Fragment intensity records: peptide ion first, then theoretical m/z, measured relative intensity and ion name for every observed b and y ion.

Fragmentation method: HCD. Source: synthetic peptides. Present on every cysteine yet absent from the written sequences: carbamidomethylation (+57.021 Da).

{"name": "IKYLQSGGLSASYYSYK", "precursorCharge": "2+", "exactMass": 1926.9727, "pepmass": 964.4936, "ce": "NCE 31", "msms": [[147.1128,15.0,"y1"],[242.1863,43.0,"b2"],[310.1761,23.0,"y2"],[397.2082,38.0,"y3"],[405.2496,52.0,"b3"],[518.3337,12.0,"b4"],[560.2715,35.0,"y4"],[603.3299,2.0,"b12 2+"],[646.3923,16.0,"b5"],[705.8304,5.0,"y13 2+"],[723.3348,18.0,"y5"],[733.4243,12.0,"b6"],[790.4457,3.0,"b7"],[809.9092,2.0,"b15 2+"],[810.3668,31.0,"y6"],[843.9041,6.0,"y15 2+"],[847.4672,6.0,"b8"],[881.4039,18.0,"y7"],[907.9516,51.0,"y16 2+"],[960.5513,11.0,"b9"],[968.4360,41.0,"y8"],[1047.5834,5.0,"b10"],[1081.5200,13.0,"y9"],[1118.6205,6.0,"b11"],[1138.5415,25.0,"y10"],[1195.5630,55.0,"y11"],[1205.6525,3.0,"b12"],[1282.5950,100.0,"y12"],[1368.7158,8.0,"b13"],[1410.6536,57.0,"y13"],[1523.7377,38.0,"y14"],[1531.7792,8.0,"b14"],[1618.8112,3.0,"b15"],[1686.8010,35.0,"y15"]]}

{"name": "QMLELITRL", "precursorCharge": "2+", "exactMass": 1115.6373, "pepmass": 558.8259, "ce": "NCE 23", "msms": [[132.1019,7.0,"y1"],[260.1064,37.0,"b2"],[288.2030,18.0,"y2"],[372.7343,8.0,"y6 2+"],[373.1904,23.0,"b3"],[389.2507,77.0,"y3"],[429.2764,13.0,"y7 2+"],[493.2786,33.0,"b8 2+"],[502.2330,11.0,"b4"],[502.3347,100.0,"y4"],[615.3171,8.0,"b5"],[615.4188,98.0,"y5"],[728.4011,5.0,"b6"],[744.4614,66.0,"y6"],[857.5455,78.0,"y7"],[988.5859,8.0,"y8"]]}

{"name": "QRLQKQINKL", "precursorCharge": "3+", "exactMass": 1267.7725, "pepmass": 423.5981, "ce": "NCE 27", "msms": [[132.1019,42.3,"y1"],[260.1969,23.9,"y2"],[263.6584,5.6,"b4 2+"],[285.1670,12.7,"b2"],[308.1949,7.0,"y5 2+"],[327.7059,11.3,"b5 2+"],[372.2423,11.3,"y6 2+"],[374.2398,35.2,"y3"],[391.7352,38.0,"b6 2+"],[398.2510,21.1,"b3"],[436.2716,4.2,"y7 2+"],[448.2773,16.9,"b7 2+"],[487.3239,49.3,"y4"],[492.8137,4.2,"y8 2+"],[505.2987,23.9,"b8 2+"],[526.3096,70.4,"b4"],[569.3462,100.0,"b9 2+"],[615.3824,39.4,"y5"],[654.4045,77.4,"b5"],[743.4774,14.1,"y6"],[782.4631,9.9,"b6"],[895.5472,9.9,"b7"],[1009.5901,4.2,"b8"]]}